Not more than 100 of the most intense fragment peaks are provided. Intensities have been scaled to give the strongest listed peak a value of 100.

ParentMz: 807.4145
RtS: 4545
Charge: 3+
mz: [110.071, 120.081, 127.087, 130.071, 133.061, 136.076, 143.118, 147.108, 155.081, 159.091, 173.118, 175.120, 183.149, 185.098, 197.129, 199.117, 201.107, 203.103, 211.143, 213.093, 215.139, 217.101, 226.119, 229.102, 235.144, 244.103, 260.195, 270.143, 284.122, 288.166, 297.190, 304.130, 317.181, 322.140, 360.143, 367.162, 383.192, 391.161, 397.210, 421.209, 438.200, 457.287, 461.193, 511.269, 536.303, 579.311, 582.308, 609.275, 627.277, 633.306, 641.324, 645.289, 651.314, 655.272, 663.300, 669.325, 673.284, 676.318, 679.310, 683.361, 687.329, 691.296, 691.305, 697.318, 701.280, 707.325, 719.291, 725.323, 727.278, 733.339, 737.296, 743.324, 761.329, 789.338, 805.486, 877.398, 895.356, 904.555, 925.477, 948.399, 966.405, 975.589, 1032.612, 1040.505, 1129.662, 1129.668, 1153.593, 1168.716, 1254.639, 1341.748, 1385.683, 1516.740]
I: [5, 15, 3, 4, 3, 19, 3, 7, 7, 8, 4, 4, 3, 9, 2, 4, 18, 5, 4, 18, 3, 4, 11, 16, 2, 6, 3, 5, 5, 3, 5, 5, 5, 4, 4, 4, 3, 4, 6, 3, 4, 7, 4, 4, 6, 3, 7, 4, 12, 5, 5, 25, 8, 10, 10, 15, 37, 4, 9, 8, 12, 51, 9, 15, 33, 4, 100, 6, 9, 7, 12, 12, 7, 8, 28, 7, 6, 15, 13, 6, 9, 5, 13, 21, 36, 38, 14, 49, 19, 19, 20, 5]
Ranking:
1. ASYVEDTEAIPDPGAVGLVEFLK (confidence 0.99)
Modifications: none | Chemical formula: C110H170N24O37 | Precursor mass error: +2.4 ppm | Matched intensity: 18% | Bond coverage: 12 of 22 | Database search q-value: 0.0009 | Residues the ladder does not order: A1-Y3, E5-E8, P11-D12, G17-V19, E20-F21, L22-K23
Peak annotations: y11+ 1129.662; y7+ 805.486; y13+ 1341.748; imm(Y) 136.076; y8+ 904.555; imm(F) 120.081; y10+ 1032.612; b9+ 966.405; y4+ 536.303; b8+ 895.356; b9-H2O+ 948.399; b3-H2O+ 304.130; y9+ 975.589; b3+ 322.140; y2+ 260.195; b4+ 421.209

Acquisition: The peptides come from proteins digested with trypsin.